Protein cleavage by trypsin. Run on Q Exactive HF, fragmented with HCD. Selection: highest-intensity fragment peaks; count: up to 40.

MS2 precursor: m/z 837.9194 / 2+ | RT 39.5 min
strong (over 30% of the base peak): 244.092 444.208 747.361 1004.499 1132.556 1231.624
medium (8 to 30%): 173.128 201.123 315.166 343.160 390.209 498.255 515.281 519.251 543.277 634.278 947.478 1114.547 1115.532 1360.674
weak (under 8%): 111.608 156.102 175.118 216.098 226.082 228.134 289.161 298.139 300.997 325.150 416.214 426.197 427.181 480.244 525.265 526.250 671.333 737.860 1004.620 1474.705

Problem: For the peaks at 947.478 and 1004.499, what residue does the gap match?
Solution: The gap is 57.021, which matches glycine (G), residue mass 57.021.

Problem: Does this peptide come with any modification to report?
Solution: Yes, the peptide carries lactylation on K8.

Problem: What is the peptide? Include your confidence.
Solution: {"SLNEVQGK[+72.0211]LDETNR": "probable"}

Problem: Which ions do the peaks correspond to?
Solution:
173.128  a2
175.118  y1
201.123  b2
216.098  internal TN
226.082  internal NE-H2O
228.134  internal LN
244.092  internal NE
289.161  y2
298.139  b3-NH3
315.166  b3
325.150  internal NEV-H2O
343.160  internal NEV
390.209  y3
416.214  a4
426.197  b4-H2O
427.181  b4-NH3
444.208  b4
515.281  a5
519.251  y4
525.265  b5-H2O
526.250  b5-NH3
543.277  b5
634.278  y5
671.333  b6
737.860  y12²⁺
747.361  y6
947.478  y7
1004.499  y8
1114.547  y9-H2O
1115.532  y9-NH3
1132.556  y9
1231.624  y10
1360.674  y11
1474.705  y12

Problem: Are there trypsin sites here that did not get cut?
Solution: None present.